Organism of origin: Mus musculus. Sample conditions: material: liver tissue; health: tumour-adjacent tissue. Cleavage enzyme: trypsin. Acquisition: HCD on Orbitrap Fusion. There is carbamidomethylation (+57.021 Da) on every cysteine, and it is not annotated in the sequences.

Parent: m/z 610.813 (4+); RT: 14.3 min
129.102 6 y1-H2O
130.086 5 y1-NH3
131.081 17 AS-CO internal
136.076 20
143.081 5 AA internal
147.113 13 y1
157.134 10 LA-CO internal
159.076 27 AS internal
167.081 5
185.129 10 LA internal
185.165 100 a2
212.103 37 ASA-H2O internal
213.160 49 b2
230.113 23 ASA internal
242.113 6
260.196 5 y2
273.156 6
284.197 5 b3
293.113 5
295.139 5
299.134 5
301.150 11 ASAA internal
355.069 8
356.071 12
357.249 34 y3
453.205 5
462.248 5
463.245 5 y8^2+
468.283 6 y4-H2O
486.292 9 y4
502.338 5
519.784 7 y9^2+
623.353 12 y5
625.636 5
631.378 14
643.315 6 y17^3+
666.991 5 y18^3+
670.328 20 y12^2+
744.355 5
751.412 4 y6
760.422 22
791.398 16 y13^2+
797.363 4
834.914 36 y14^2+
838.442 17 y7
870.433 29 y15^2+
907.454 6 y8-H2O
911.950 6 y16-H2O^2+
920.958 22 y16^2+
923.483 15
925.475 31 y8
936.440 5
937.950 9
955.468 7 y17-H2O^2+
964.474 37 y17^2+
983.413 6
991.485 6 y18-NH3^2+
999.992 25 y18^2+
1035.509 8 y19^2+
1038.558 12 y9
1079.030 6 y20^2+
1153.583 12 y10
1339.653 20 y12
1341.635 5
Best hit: VLASAASTASK[GG]GEDLSSQHEPLK (confidence 99%)
PTMs: a diglycine remnant of ubiquitin on K11
Cleavages seen: 20 of 22
Source protein: Solute carrier organic anion transporter family member 2B1 (Slco2b1, Q8BXB6)
Protein positions: 306-328
Species: Mus musculus